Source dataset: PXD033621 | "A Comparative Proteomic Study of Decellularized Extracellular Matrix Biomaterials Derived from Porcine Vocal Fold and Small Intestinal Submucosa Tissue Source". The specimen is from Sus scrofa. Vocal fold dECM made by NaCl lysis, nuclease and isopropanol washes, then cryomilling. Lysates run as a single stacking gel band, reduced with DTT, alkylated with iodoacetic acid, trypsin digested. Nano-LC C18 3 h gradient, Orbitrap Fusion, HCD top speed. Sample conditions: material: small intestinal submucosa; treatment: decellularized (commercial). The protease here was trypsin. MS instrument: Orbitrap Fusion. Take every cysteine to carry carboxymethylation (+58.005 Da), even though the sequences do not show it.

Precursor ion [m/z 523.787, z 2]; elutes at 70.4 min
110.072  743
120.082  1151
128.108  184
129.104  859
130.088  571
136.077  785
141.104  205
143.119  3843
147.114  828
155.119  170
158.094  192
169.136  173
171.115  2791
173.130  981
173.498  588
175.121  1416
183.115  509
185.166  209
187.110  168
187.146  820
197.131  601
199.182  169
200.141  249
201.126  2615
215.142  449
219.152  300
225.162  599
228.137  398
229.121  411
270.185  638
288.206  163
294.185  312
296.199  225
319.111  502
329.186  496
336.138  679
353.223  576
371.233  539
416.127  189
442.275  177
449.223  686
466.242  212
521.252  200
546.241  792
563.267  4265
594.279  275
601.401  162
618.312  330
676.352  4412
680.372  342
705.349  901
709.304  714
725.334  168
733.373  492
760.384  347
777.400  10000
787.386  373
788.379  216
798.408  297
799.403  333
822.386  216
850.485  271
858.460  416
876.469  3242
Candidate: GLVTINICR 99%
Backbone bonds with an ion: 7 of 8
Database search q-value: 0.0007
Precursor neutral mass: 1045.559 Da
Stretches of unproven order: G1-L2
Explained peaks: a2 143.119 | y1-NH3 158.094 | b2 171.115 | int(VT-CO) 173.130 | y1 175.121 | int(VT-H2O) 183.115 | int(TI-CO) 187.146 | int(TI-H2O) 197.131 | int(IN-CO) 200.141 | int(VT) 201.126 | int(TI) 215.142 | int(IN) 228.137 | b3 270.185 | y2-NH3 319.111 | int(TIN) 329.186 | y2 336.138 | b4-H2O 353.223 | b4 371.233 | y3 449.223 | y4-NH3 546.241 | y4 563.267 | y5 676.352 | y6 777.400 | y7-H2O 858.460 | y7 876.469